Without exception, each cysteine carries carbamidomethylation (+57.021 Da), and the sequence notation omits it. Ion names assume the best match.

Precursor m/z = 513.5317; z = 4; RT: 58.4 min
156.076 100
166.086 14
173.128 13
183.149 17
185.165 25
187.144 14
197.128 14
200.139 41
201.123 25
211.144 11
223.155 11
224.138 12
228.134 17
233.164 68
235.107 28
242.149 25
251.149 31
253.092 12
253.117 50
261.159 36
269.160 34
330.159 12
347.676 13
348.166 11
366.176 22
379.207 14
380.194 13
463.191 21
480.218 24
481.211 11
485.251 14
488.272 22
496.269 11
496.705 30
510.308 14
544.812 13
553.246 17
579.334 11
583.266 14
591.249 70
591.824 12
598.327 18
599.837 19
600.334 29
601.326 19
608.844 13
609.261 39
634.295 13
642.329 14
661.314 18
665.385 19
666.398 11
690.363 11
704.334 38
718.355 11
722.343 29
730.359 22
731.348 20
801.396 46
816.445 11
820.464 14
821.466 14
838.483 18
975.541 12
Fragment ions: y1 +H at 156.08, y2 +L at 269.16, y4 +LQ at 510.31, y7 +SIQ at 838.48, y8 +H at 975.54, y8^2+ at 488.27, y9^2+ +L at 544.81, y10^2+ +Q at 608.84, y11^2+ +L at 665.39, b3 +EVH at 366.18, b4 +D at 481.21, b5 +Q at 609.26, b6 +L at 722.34, y2-H2O at 251.15, y3-H2O at 379.21, y3-NH3 at 380.19, y7-H2O at 820.46, y10-H2O^2+ at 599.84, y10-NH3^2+ at 600.33, b3-H2O at 348.17, b4-H2O at 463.19, b5-H2O at 591.25, b6-H2O at 704.33, b11-NH3^2+ at 642.33, a2 at 201.12, int(QL) at 242.15, int(HD) at 253.09, int(VHDQ) at 480.22, y7-H2O iso1 at 821.47
Top hit: EVHDQLLQLHSIQLQLH
How sure: 99%
Elemental formula: C91H147N27O27 | Mass error: +0.8 ppm | Backbone bonds with an ion: 11 of 16 | Source protein: Golgi-associated PDZ and coiled-coil motif-containing protein (GOPC, Q9HD26) | Residues: 118-134 | Taxon: Homo sapiens | Residues the ladder does not order: E1-H3, S11-Q13, L14-Q15

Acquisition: The origin of the sample is Homo sapiens. Conditions of this sample: strain: HCA2-hTert; material: primary fibroblasts; genotype: ATG5 knockout; treatment: heavy SILAC labeling (13C6 Arg, 13C6 Lys); time: 4 days of labeling; medium: SILAC MEM with 15% dialyzed FBS; setting: confluent quiescent culture; fraction: 6. Method used for fragmentation: HCD.